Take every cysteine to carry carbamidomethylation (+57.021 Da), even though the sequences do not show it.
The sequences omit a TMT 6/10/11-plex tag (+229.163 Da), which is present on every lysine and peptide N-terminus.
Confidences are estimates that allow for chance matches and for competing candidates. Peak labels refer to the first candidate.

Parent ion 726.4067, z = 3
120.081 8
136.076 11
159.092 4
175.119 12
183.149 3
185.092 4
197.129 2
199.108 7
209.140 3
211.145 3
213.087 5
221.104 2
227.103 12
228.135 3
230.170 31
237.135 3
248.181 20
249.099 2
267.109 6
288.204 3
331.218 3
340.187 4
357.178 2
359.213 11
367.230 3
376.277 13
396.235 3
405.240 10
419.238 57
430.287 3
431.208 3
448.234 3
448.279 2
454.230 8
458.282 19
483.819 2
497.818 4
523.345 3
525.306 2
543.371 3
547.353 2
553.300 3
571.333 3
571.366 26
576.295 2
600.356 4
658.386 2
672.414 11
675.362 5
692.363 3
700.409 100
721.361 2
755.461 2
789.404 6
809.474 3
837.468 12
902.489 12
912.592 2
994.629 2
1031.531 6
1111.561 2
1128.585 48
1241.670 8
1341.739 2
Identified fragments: {"175.119": "y1", "183.149": "internal IP-CO", "199.108": "internal PE-CO", "209.140": "internal HV-CO", "211.145": "internal IP", "227.103": "internal PE", "228.135": "internal LN", "230.170": "intact tag", "237.135": "internal HV", "249.099": "internal EH-H2O", "267.109": "internal EH", "288.204": "y2", "331.218": "a1", "340.187": "internal IPE", "357.178": "internal ELN", "359.213": "b1", "419.238": "b5²⁺", "430.287": "a2", "431.208": "y3-NH3", "448.234": "y3", "454.230": "internal PELN", "458.282": "b2", "543.371": "a3", "553.300": "internal PELNV", "571.366": "b3", "576.295": "y4", "672.414": "a4", "675.362": "y5", "700.409": "b4", "789.404": "y6", "809.474": "a5", "837.468": "b5", "902.489": "y7", "1031.531": "y8", "1111.561": "y9-NH3", "1128.585": "y9", "1241.670": "y10"}
First choice: EVLEHVIPELNVQCLR
Assignment confidence: 99%
Modified residues: only the fixed ones
Calculated mass: 2176.1877 Da
Cleavages seen: 15 of 15
Neutral mass: 2176.198 Da
Order not shown by the fragments: none

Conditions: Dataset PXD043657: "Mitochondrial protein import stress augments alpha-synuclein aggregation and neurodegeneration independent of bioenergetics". Sample organism: Mus musculus. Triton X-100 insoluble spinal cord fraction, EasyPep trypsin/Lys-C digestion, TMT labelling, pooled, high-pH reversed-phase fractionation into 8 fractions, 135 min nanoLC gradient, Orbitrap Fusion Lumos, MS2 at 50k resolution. Proteins were subjected to digestion with trypsin. Mass spectrometer used: Orbitrap Fusion Lumos.